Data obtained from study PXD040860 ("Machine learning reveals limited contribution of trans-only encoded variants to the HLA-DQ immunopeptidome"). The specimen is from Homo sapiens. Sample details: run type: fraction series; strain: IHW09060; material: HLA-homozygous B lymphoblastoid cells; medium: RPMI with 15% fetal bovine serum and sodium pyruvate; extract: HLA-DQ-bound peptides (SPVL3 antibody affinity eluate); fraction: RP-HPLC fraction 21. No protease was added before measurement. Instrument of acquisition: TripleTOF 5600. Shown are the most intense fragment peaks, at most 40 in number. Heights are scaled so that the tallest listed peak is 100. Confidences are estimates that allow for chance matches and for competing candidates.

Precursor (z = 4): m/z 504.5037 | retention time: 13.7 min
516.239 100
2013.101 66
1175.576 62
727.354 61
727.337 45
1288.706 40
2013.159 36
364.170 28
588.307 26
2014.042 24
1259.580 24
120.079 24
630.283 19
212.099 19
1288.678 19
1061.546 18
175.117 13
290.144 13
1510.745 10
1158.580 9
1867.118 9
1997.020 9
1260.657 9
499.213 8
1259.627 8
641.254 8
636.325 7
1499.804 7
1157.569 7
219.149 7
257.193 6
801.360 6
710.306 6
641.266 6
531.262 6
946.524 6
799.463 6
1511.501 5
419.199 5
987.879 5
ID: FVKHSTVFDNLPNPEDR - 99%
Molecular formula: C90H135N25O28 | Precursor mass error: -2.5 ppm | Matched intensity: 59% | Backbone bonds with an ion: 10 of 16 | Protein match: Serotransferrin (TF, Q29443) | Position in protein: 227-243 | Order not shown by the fragments: F1-V7
Explained peaks: 516.24 [y4], 1175.58 [b10], 727.34 [y6], 364.17 [y6²⁺], 588.31 [b10²⁺], 120.08 [Imm-F], 630.28 [y5], 212.10 [int. PN], 1288.68 [b11], 1061.55 [b9], 175.12 [y1], 290.14 [y2], 1158.58 [b10-NH3], 1260.66 [a11], 499.21 [y4-NH3], 636.33 [b11-NH3²⁺], 1499.80 [b13], 1157.57 [b10-H2O], 219.15 [a2], 710.31 [y6-NH3], 531.26 [b9²⁺], 946.52 [b8], 799.46 [b7], 419.20 [y3]